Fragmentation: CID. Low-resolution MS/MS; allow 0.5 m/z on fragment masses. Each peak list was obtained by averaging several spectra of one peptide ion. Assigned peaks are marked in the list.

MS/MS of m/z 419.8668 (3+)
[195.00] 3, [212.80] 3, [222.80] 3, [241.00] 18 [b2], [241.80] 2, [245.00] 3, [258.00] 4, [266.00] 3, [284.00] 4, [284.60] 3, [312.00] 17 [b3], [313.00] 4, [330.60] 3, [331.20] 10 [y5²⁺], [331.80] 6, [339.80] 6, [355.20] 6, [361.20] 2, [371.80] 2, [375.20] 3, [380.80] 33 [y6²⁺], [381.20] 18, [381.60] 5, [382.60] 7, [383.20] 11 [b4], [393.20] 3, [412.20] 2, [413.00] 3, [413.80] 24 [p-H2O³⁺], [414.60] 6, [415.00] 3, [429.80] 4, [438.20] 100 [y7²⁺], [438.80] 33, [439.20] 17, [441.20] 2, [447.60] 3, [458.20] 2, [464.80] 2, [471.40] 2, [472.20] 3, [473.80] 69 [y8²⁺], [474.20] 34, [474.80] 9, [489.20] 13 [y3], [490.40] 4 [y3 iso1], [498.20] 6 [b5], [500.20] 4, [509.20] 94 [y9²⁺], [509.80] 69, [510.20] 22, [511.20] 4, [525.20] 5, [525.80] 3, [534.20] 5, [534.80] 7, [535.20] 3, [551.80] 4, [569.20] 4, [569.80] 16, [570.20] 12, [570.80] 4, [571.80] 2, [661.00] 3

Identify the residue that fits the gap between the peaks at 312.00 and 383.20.
A gap of 71.20 fits alanine (A), residue mass 71.04.

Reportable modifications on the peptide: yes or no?
Yep: cyclisation to pyroglutamate on E1.

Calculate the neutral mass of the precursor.
The calculation (m/z − 1.00728) × 3 returns 1256.579 Da.

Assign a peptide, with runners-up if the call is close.
E[Glu->pyro-Glu]EAADVGDWRK
Conf.: secure